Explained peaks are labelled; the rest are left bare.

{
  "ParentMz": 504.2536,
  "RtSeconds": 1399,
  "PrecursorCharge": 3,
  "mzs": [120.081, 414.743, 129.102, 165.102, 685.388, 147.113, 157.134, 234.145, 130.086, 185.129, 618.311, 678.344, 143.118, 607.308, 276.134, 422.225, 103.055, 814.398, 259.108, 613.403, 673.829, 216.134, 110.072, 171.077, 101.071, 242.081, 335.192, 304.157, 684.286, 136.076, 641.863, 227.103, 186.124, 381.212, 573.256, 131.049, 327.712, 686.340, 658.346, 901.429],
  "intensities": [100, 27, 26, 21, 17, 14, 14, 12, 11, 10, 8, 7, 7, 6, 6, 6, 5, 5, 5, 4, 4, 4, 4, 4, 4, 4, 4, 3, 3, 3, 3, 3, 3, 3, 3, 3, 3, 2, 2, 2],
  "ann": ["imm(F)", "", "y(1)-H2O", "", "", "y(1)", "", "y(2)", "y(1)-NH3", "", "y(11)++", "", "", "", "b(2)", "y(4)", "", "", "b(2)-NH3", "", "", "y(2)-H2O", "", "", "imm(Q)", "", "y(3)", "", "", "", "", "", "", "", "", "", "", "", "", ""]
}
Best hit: FQAC[Carbamidomethyl]RANLQSTSK
How sure: probable, 90%
Modified residues: carbamidomethylation on C4 | Precursor mass error: +2.1 ppm | Share of listed intensity explained: 53% | Order not shown by the fragments: F1-Q2, A3-Q9

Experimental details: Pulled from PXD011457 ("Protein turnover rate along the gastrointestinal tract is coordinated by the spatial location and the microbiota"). The material is from Mus musculus. Proteins were digested with trypsin. Ion dissociation was performed by HCD.